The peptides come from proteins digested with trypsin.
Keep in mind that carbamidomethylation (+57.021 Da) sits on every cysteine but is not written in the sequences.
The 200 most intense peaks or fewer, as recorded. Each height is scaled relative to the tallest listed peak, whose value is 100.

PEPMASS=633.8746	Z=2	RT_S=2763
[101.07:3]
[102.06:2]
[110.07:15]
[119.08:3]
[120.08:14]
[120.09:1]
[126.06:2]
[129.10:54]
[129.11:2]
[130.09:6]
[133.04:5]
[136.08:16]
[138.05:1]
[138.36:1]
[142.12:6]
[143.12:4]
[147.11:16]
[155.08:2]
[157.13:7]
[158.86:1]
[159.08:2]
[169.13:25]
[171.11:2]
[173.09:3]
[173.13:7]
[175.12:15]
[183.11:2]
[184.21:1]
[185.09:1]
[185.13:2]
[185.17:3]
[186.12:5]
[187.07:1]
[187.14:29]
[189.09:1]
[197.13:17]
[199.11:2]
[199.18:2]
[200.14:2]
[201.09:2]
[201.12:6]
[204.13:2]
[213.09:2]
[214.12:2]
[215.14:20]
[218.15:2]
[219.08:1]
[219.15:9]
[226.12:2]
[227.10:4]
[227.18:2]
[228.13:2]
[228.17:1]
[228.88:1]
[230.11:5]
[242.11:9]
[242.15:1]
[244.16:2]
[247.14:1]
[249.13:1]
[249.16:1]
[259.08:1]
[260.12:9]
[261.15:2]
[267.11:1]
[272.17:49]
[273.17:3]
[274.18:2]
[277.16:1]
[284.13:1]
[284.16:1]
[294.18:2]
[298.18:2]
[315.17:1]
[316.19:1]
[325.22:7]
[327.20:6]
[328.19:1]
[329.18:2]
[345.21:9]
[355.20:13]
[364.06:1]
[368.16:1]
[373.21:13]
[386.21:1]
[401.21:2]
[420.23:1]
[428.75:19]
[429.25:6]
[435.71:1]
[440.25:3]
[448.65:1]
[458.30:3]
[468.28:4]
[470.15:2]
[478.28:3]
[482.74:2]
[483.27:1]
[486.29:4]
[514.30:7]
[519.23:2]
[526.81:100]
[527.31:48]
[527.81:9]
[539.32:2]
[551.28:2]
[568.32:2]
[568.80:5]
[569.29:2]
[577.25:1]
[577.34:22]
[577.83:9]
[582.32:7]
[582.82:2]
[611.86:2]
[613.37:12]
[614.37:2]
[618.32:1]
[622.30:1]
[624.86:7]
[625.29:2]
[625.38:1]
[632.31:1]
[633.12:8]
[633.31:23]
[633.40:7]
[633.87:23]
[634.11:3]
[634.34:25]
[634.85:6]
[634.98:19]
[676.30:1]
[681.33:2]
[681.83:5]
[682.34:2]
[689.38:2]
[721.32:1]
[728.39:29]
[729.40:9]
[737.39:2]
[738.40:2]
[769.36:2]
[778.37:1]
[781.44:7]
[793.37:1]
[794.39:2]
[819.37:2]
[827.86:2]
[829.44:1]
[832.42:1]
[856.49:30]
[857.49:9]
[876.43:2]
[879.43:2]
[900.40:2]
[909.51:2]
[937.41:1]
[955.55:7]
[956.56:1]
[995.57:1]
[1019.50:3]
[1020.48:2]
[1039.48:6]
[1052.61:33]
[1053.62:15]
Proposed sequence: ITPVKDVIEPR 0.99
PTMs: none
Molecular formula: C57H99N15O17
Monoisotopic mass: 1265.7343 Da
Intensity explained: 51%
Backbone bonds with an ion: 10 of 10
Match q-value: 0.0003
Precursor neutral mass: 1265.735 Da
Fragment ions: 102.06: imm. E | 129.11: imm. R | 171.11: internal TP-CO | 175.12: y1+ | 187.14: a2+ | 197.13: b2-H2O+ | 199.11: internal TP | 215.14: b2+ | 227.10: internal EP | 228.17: internal VK | 272.17: y2+ | 273.17: y2+ isotope | 294.18: b3-H2O+ | 298.18: internal TPV | 325.22: internal PVK | 328.19: internal DVI | 401.21: y3+ | 420.23: y7-NH3++ | 428.75: y7++ | 429.25: y7++ isotope | 440.25: internal PVKD | 478.28: y8++ | 514.30: y4+ | 526.81: y9++ | 527.31: y9++ isotope | 527.81: y9++ 2nd isotope | 539.32: internal PVKDV | 577.34: y10++ | 577.83: y10++ isotope | 613.37: y5+ | 614.37: y5+ isotope | 624.86: prec-H2O++ | 633.87: prec++ | 728.39: y6+ | 856.49: y7+ | 857.49: y7+ isotope | 955.55: y8+ | 956.56: y8+ isotope | 995.57: b9+ | 1052.61: y9+ | 1053.62: y9+ isotope